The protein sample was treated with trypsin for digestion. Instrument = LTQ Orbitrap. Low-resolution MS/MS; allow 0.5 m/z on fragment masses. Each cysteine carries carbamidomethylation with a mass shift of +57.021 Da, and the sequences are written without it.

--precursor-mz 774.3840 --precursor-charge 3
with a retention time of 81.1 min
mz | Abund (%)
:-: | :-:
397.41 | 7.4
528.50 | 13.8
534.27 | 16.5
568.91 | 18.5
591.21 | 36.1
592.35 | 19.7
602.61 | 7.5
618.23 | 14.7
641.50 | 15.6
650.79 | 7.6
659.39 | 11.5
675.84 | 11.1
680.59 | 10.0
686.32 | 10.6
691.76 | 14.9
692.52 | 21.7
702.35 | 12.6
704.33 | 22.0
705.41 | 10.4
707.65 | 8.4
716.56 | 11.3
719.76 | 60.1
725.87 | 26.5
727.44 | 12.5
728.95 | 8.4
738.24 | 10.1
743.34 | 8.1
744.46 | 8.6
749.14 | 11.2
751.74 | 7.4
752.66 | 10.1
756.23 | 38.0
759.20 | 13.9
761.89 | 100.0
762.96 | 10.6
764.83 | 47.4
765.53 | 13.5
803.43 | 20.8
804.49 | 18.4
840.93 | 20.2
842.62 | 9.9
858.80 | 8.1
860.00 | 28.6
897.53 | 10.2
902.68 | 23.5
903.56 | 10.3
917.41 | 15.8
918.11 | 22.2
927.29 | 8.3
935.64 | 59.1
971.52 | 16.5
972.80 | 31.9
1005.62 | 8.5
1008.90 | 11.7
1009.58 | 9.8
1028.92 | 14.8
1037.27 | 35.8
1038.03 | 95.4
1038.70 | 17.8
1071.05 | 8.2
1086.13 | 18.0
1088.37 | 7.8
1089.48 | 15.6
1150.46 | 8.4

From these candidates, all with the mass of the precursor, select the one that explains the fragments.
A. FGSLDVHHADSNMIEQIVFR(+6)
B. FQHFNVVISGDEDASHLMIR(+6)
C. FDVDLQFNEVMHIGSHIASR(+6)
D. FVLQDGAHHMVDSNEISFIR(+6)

Choose D, FVLQDGAHHMVDSNEISFIR(+6). b and y ion matches: 3 for A, 3 for B, 4 for C and 16 for D.

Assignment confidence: 99%
Ion assignments:
528.50  y4
641.50  y5
971.52  y8
727.44  y12^2
860.00  y15^2
917.41  y16^2
1038.03  y18^2
568.91  b10^2
618.23  b11^2
675.84  b12^2
719.76  b13^2
840.93  b15^2
897.53  b16^2
1071.05  b19^2
1005.62  b9 or b18-H2O^2